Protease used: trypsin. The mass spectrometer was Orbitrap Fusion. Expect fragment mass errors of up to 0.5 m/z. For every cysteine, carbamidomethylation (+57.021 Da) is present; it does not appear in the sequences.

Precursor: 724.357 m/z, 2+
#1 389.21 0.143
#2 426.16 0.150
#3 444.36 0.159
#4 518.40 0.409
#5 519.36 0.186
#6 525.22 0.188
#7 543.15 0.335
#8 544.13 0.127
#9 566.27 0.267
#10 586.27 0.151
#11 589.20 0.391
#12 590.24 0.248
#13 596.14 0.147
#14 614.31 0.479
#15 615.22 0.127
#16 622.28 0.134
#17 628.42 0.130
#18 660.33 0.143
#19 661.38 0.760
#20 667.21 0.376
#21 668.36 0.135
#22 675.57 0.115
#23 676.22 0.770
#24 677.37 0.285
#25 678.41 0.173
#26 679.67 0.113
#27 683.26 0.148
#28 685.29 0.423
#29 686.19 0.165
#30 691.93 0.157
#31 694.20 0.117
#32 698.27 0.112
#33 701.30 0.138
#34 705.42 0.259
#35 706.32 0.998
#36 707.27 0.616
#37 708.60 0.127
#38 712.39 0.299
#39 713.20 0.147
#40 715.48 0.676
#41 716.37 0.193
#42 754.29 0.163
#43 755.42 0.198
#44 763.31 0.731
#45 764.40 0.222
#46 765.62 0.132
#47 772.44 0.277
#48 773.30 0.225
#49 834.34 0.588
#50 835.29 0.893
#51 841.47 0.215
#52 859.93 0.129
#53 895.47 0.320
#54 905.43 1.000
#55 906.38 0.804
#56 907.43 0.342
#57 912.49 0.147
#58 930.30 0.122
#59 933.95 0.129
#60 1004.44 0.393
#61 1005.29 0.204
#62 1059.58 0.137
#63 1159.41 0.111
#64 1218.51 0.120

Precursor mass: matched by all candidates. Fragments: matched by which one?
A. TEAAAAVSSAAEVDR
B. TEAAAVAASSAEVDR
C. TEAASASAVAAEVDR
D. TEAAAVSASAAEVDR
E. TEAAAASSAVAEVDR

Select B (TEAAAVAASSAEVDR).

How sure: 99%
Peak identities: 389.21: y3, 426.16: b5-H2O, 518.40: y4, 519.36: y4 isotope, 525.22: b6-H2O, 543.15: b6, 544.13: b6 isotope, 586.27: a7, 589.20: y5, 614.31: b7, 615.22: b7 isotope, 676.22: y6, 677.37: y6 isotope, 685.29: b8, 686.19: b8 isotope, 715.48: precursor-H2O++, 754.29: b9-H2O, 763.31: y7, 764.40: y7 isotope, 772.44: b9, 834.34: y8, 905.43: y9, 930.30: b11, 1004.44: y10, 1005.29: y10 isotope, 1059.58: b12